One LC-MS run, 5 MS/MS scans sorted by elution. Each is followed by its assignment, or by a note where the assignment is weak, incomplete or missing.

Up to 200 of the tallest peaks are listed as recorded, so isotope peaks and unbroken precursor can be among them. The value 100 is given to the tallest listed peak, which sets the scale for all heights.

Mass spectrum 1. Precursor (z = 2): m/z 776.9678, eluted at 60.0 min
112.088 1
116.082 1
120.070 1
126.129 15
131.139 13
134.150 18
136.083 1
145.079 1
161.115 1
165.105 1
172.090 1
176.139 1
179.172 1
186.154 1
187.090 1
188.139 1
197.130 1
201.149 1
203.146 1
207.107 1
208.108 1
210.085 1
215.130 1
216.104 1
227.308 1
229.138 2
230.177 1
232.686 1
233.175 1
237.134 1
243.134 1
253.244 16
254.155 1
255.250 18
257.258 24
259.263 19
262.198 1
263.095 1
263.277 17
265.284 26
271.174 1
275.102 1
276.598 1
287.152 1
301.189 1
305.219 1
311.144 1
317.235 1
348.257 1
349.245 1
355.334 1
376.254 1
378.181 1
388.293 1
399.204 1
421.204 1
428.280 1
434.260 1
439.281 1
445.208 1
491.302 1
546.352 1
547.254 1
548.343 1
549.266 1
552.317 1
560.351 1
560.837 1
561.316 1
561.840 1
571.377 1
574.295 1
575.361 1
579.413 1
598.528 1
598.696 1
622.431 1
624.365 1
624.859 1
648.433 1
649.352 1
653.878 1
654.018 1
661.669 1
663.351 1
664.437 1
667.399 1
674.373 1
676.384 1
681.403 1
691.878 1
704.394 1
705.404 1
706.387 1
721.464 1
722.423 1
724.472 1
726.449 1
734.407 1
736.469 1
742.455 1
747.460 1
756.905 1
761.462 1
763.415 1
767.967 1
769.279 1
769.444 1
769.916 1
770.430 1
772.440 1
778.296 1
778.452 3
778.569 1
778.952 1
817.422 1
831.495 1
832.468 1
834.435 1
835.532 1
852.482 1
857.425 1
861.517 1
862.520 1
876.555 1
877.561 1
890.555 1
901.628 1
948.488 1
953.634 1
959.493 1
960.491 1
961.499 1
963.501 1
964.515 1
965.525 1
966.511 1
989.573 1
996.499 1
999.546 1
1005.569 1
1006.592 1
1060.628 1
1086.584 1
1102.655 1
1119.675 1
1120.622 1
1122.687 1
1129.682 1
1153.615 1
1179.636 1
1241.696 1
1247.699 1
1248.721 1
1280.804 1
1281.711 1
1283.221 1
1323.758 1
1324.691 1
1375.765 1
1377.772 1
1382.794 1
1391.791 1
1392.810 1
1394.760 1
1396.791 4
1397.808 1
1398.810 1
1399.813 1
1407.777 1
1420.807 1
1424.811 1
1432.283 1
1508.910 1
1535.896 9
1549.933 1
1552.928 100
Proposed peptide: (+304.21)-EIEVGGGRK(+304.21) (tentative, 60%)
Marked peaks: 112.088 is Imm-R-NH3 | 126.129 is reporter ion | 131.139 is reporter ion | 134.150 is reporter ion | 434.260 is b_1 | 439.281 is y_6²⁺ | 560.351 is y_8²⁺ | 664.437 is y_3 | 676.384 is b_3 | 721.464 is y_4 | 761.462 is y_5-NH3 | 767.967 is p-H2O²⁺ | 832.468 is b_5 | 877.561 is y_6 | 989.573 is y_7-NH3 | 1006.592 is y_7 | 1102.655 is y_8-NH3 | 1119.675 is y_8 | 1552.928 is p

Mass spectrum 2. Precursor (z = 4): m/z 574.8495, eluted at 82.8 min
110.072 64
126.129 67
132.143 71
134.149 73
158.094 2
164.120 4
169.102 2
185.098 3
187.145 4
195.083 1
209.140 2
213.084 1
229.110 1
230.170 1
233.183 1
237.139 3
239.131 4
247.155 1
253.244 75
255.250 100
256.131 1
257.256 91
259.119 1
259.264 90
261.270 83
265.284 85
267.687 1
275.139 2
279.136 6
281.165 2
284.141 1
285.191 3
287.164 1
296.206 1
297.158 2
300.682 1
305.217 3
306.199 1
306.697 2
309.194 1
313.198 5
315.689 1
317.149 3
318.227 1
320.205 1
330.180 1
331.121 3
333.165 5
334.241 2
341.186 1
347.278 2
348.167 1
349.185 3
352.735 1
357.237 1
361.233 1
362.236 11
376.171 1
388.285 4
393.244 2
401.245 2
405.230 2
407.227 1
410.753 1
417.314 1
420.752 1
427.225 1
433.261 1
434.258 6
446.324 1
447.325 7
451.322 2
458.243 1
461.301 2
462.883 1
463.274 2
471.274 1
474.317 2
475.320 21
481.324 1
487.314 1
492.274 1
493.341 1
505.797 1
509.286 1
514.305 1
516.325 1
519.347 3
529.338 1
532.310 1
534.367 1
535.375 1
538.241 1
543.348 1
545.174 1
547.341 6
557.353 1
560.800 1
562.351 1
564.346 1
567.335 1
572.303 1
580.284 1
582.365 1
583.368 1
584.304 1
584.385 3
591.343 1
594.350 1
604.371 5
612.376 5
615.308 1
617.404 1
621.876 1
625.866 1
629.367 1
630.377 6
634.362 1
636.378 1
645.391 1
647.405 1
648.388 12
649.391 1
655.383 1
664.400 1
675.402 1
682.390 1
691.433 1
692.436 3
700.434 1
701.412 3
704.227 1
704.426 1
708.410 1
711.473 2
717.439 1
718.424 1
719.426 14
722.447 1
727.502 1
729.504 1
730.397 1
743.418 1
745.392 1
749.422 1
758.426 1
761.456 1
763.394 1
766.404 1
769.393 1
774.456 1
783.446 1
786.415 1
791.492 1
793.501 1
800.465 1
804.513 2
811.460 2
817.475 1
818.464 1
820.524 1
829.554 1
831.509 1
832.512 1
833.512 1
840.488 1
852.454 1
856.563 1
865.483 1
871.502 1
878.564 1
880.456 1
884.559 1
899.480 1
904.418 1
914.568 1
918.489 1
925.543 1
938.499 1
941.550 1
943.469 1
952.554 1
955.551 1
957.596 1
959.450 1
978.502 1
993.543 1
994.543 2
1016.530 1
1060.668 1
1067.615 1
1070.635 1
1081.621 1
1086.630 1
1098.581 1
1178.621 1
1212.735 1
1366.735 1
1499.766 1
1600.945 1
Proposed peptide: (+304.21)-GIHVETLETEK(+304.21)K(+304.21) (good, 90%)
PTMs: a TMTpro tag on the N-terminus, a TMTpro tag on K11 and a TMTpro tag on K12
Marked peaks: 110.072 is Imm-H | 126.129 is reporter ion | 132.143 is reporter ion | 134.149 is reporter ion | 305.217 is intact tag | 306.697 is b_3²⁺ | 334.241 is a_1 | 362.236 is b_1 | 420.752 is b_5²⁺ | 447.325 is a_2 | 451.322 is y_1 | 471.274 is b_6²⁺ | 475.320 is b_2 | 557.353 is y_4²⁺ | 584.385 is a_3 | 612.376 is b_3 | 621.876 is y_5²⁺ | 840.488 is b_5 | 941.550 is b_6

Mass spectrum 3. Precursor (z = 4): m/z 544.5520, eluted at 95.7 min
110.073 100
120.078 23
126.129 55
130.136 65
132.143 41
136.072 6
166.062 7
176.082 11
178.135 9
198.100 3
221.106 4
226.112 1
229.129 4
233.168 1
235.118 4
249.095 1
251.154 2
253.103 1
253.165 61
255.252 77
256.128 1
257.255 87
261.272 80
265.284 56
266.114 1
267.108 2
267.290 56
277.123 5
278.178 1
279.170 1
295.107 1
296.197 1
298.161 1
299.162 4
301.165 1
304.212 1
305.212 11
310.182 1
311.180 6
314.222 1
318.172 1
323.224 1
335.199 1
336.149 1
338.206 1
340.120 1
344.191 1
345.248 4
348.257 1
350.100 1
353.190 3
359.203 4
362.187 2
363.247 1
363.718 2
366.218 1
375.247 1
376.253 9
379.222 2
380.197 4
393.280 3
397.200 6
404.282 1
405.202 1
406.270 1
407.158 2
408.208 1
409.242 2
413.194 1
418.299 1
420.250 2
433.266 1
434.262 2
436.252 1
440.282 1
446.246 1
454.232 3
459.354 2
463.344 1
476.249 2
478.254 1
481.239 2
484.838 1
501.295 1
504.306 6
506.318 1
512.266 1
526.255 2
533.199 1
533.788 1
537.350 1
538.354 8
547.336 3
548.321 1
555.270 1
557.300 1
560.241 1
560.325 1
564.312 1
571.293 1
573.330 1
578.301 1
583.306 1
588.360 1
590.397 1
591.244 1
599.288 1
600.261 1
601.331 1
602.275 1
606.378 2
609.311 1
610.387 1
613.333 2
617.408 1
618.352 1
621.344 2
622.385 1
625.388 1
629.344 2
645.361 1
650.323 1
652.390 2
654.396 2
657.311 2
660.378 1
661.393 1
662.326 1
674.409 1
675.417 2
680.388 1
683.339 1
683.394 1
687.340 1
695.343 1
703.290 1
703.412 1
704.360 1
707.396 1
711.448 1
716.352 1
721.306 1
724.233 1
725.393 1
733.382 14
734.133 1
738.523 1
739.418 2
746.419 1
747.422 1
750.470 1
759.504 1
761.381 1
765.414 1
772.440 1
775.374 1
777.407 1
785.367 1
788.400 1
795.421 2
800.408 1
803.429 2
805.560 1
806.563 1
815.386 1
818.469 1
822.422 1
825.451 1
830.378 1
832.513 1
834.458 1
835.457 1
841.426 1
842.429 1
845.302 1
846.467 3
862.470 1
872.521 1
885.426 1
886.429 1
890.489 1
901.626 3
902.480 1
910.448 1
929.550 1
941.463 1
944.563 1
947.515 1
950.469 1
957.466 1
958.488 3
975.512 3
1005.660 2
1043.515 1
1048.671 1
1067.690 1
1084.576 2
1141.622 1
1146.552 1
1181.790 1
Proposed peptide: (+304.21)-AQNDIEHLFQHSK(+304.21) (firm, 99%)
PTMs: a TMTpro tag on the N-terminus and a TMTpro tag on K13
Marked peaks: 110.073 is Imm-H | 120.078 is Imm-F | 126.129 is reporter ion | 130.136 is reporter ion | 132.143 is reporter ion | 338.206 is y_3²⁺ | 348.257 is a_1 | 376.253 is b_1 | 380.197 is int(IEH) | 413.194 is int(FQH) | 504.306 is b_2 | 538.354 is y_2 | 601.331 is b_3-NH3 | 613.333 is b_8²⁺ | 618.352 is b_3 | 675.417 is y_3 | 716.352 is b_4-NH3 | 733.382 is b_4 | 818.469 is a_5 | 846.467 is b_5 | 947.515 is a_6 | 958.488 is b_6-NH3 | 975.512 is b_6

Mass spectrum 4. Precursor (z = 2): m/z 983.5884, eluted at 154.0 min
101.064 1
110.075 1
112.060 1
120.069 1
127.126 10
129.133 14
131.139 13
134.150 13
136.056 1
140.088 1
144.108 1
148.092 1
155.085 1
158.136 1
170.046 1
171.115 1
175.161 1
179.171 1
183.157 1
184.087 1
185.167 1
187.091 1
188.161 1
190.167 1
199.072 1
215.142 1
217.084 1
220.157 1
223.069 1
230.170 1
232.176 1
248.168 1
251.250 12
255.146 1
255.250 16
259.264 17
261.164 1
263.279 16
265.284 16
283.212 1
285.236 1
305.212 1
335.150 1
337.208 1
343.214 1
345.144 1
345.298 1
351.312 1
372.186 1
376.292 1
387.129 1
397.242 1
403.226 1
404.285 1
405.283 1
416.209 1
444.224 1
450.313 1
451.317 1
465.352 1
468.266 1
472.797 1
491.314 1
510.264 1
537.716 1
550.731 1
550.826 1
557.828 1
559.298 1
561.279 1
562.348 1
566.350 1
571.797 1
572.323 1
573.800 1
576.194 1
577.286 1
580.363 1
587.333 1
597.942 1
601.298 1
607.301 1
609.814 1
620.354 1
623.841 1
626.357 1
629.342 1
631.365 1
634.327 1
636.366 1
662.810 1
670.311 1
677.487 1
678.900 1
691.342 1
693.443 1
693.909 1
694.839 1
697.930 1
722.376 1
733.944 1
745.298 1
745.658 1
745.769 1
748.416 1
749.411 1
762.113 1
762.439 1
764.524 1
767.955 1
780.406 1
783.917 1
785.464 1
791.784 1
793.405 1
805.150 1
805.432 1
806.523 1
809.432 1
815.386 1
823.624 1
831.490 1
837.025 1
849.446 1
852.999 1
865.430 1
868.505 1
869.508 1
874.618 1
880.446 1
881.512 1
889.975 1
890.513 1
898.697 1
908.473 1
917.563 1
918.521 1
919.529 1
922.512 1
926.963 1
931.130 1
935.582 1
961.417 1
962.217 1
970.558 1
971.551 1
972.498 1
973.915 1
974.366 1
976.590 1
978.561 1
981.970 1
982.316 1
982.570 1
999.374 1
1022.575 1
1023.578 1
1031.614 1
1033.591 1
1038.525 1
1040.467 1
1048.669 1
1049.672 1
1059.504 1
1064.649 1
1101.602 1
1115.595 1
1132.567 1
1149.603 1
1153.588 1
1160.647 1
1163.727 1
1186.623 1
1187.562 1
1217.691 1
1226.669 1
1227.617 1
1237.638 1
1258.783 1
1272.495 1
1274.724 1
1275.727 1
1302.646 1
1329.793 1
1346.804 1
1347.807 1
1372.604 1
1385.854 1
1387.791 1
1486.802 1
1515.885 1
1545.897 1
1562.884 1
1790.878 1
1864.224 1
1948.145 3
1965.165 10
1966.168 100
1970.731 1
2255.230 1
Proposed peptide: (+304.21)-VSEQGLIEILEK(+304.21) (tentative, 60%)
Marked peaks: 127.126 is reporter ion | 129.133 is reporter ion | 131.139 is reporter ion | 134.150 is reporter ion | 305.212 is intact tag | 376.292 is a_1 | 404.285 is b_1 | 451.317 is y_1 | 491.314 is b_2 | 562.348 is y_2-H2O | 580.363 is y_2 | 620.354 is b_3 | 693.443 is y_3 | 748.416 is b_4 | 805.432 is b_5 | 806.523 is y_4 | 917.563 is y_5-H2O | 918.521 is b_6 | 919.529 is b_6 iso1 | 935.582 is y_5 | 1031.614 is b_7 | 1048.669 is y_6 | 1049.672 is y_6 iso1 | 1160.647 is b_8 | 1329.793 is y_9-NH3 | 1346.804 is y_9 | 1347.807 is y_9 iso1 | 1515.885 is b_11 | 1545.897 is y_11-NH3 | 1562.884 is y_11 | 1966.168 is p

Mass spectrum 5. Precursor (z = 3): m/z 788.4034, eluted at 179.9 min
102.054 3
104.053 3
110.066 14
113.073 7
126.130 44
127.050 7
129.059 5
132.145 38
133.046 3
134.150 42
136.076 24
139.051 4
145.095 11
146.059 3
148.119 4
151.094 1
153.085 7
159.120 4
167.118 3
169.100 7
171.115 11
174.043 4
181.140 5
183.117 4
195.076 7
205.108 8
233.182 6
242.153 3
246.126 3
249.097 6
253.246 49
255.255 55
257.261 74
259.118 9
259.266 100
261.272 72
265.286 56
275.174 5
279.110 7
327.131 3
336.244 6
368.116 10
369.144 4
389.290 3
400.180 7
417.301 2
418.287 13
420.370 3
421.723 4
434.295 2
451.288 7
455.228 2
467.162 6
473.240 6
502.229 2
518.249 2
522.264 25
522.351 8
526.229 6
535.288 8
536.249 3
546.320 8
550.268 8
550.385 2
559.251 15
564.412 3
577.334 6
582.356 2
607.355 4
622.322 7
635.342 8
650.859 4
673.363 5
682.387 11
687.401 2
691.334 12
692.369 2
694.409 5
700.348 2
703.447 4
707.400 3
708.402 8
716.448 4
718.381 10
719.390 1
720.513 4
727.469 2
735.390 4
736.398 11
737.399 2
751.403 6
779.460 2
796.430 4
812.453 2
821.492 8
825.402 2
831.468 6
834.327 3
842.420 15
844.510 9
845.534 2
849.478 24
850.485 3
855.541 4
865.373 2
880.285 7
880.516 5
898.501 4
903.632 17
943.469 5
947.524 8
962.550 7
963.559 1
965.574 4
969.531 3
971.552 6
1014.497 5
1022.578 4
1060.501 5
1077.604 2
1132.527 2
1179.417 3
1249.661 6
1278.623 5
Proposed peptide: (+304.21)-GC(+57.02)ITIIGGGDTATC(+57.02)C(+57.02)AK(+304.21) (good, 90%)
PTMs: a TMTpro tag on the N-terminus, carbamidomethylation on C2, carbamidomethylation on C14, carbamidomethylation on C15 and a TMTpro tag on K17
Marked peaks: 126.130 is reporter ion | 132.145 is reporter ion | 134.150 is reporter ion | 434.295 is y_1-NH3 | 522.264 is b_2 | 522.351 is y_2 | 607.355 is a_3 | 635.342 is b_3 | 682.387 is y_3 | 708.402 is a_4 | 718.381 is b_4-H2O | 719.390 is b_4-H2O iso1 | 736.398 is b_4 | 737.399 is b_4 iso1 | 825.402 is y_4-NH3 | 831.468 is b_5-H2O | 842.420 is y_4 | 849.478 is b_5 | 850.485 is b_5 iso1 | 943.469 is y_5 | 962.550 is b_6 | 963.559 is b_6 iso1 | 1014.497 is y_6

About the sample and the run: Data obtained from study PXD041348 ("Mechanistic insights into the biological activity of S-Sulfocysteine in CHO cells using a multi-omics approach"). The sample was sourced from Cricetulus griseus. The proteins underwent trypsin digestion. The instrument used was timsTOF Pro.